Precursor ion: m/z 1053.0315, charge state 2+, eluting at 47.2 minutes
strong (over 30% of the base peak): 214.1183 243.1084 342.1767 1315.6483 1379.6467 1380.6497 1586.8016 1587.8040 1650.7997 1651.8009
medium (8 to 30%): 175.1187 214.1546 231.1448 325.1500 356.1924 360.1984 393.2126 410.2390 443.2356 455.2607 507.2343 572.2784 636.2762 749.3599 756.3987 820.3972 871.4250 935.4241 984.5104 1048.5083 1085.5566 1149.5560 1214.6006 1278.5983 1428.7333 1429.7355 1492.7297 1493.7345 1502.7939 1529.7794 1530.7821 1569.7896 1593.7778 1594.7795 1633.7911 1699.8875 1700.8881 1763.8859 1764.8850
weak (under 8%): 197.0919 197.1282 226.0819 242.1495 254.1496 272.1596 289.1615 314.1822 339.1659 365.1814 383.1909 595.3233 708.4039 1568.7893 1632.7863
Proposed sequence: VNQIGTLTETLDAIEM(ox)ANR (confidence 99%)
Modifications: oxidation on M16; Calculated mass: 2104.0470 Da; Bonds covered: 17 of 18; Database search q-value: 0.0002; Order not shown by the fragments: V1-N2
Peaks accounted for:
y(1): 175.1187
b(2)-17: 197.0919
b(2): 214.1183
internal-QI-28: 214.1546
internal-QI: 242.1495
internal-NQ: 243.1084
internal-IGT-18: 254.1496
internal-IGT: 272.1596
y(2): 289.1615
a(3): 314.1822
b(3)-17: 325.1500
b(3): 342.1767
internal-NQI: 356.1924
y(3): 360.1984
y(4)-64: 443.2356
b(4): 455.2607
y(4): 507.2343
y(5)-64: 572.2784
b(6)-18: 595.3233
y(5): 636.2762
b(7)-18: 708.4039
y(6): 749.3599
y(7)-64: 756.3987
y(7): 820.3972
y(8)-64: 871.4250
y(8): 935.4241
y(9)-64: 984.5104
y(9): 1048.5083
y(10)-64: 1085.5566
y(10): 1149.5560
y(11)-64: 1214.6006
y(11): 1278.5983
y(12)-64: 1315.6483
y(12): 1379.6467
y(12) M+1: 1380.6497
y(13)-64: 1428.7333
y(13)-64 M+1: 1429.7355
y(13): 1492.7297
y(13) M+1: 1493.7345
y(14)-64: 1529.7794
y(14)-64 M+1: 1530.7821
y(15)-64: 1586.8016
y(15)-64 M+1: 1587.8040
y(14): 1593.7778
y(14) M+1: 1594.7795
y(15)-18: 1632.7863
y(15)-18 M+1: 1633.7911
y(15): 1650.7997
y(15) M+1: 1651.8009
y(16)-64: 1699.8875
y(16)-64 M+1: 1700.8881
y(16): 1763.8859
y(16) M+1: 1764.8850

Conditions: Proteolytic enzyme: trypsin. The measurements used Q Exactive as the mass spectrometer and HCD for fragmentation.